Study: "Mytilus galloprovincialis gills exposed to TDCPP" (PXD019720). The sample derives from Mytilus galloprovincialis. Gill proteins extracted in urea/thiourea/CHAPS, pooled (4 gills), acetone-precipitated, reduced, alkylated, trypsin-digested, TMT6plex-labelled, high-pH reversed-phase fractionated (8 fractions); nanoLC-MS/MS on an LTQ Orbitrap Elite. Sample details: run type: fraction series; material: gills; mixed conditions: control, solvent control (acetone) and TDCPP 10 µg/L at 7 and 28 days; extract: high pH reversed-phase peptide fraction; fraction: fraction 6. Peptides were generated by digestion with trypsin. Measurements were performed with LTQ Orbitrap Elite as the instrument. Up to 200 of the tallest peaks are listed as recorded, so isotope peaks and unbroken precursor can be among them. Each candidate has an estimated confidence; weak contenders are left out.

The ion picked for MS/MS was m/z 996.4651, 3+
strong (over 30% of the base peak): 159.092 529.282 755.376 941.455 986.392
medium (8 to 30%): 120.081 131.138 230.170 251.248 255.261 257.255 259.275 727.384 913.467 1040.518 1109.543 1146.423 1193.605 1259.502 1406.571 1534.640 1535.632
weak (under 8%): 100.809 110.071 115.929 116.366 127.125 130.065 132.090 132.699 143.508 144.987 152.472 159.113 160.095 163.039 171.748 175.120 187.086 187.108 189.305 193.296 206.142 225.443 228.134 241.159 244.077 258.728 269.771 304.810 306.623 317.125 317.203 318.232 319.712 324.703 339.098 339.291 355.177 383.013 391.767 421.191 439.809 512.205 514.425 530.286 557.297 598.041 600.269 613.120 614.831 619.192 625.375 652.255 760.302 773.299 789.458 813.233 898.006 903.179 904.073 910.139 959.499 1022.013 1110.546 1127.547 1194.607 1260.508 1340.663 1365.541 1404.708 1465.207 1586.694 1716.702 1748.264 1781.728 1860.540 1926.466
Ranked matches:
#1 (+229.16)-SPDPEWVSVNLGAFLC(+57.02)PEC(+57.02)AGC(+57.02)HR (prob. 99%)
Formula: C126[13C]4H196N35[15N]O39S3; Theoretical neutral mass: 2986.3727 Da; Intensity explained: 66%; Protein match: Uncharacterized protein (MGAL_10B000373, A0A8B6EN21); Residues: 26-49; Protein's organism: Mytilus galloprovincialis; Precursor neutral mass: 2986.373 Da; Order taken from the database: P2-D3, P4-E5, V9-N10, G12-A13, P17-E18, A20-H23
Fragment ions: 110.071 [imm(H)]; 120.081 [imm(F)]; 127.125 [reporter ion]; 131.138 [reporter ion]; 159.092 [imm(W)]; 159.113 [internal VS-CO]; 160.095 [imm(W) 13C]; 175.120 [y1]; 187.108 [internal VS]; 228.134 [internal NL]; 230.170 [tag ion]; 317.203 [b1]; 421.191 [internal FLC(+57.02)]; 512.205 [y4-NH3]; 529.282 [b3]; 530.286 [b3 13C]; 600.269 [y5]; 727.384 [a5]; 755.376 [b5]; 760.302 [y6]; 913.467 [a6]; 941.455 [b6]; 986.392 [y8]; 1040.518 [b7]; 1109.543 [b8-H2O]; 1110.546 [b8-H2O 13C]; 1127.547 [b8]; 1146.423 [y9]; 1259.502 [y10]; 1260.508 [y10 13C]; 1340.663 [b10]; 1406.571 [y11]; 1534.640 [y13]; 1535.632 [y13 13C]